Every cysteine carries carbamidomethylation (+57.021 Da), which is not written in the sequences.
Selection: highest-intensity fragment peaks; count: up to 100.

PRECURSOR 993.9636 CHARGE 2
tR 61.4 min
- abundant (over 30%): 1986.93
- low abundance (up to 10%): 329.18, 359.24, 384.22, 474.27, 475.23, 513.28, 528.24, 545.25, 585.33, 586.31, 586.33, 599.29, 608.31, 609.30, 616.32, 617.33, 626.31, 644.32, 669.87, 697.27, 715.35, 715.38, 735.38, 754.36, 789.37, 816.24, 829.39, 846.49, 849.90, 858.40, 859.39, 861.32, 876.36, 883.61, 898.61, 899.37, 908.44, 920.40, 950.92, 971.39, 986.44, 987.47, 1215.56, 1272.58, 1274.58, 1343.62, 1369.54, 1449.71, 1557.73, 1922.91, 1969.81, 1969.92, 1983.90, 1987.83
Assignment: TGLGTDVAGGYSSSM(+15.99)LDAIR
Posterior probability: 0.99
Other candidates: none
Mods: oxidation on M15
Error: -12.0 ppm
Matched intensity: 66%
Source protein: Guanine deaminase (GDA, A0AAA9S969)
Species: Bos taurus
Stretches of unproven order: T1-L3, Y11-S12, S13-L16, A18-R20
Matched peaks:
  359.24 y3
  474.27 y4
  908.44 y8
  1215.56 y11
  1272.58 y12
  1343.62 y13
  1557.73 y15
  858.40 y17++
  329.18 b4
  545.25 b6
  644.32 b7
  715.35 b8
  829.39 b10
  626.31 b7-H2O
  754.36 b9-H2O
  1986.93 p

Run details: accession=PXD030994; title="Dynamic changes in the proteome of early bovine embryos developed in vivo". The sample originates from Bos taurus. Sample conditions: strain: Holstein (donor dams); material: pooled embryos; setting: developed in vivo; time: 8-12 cell stage. The protease here was trypsin. Instrument = timsTOF Pro.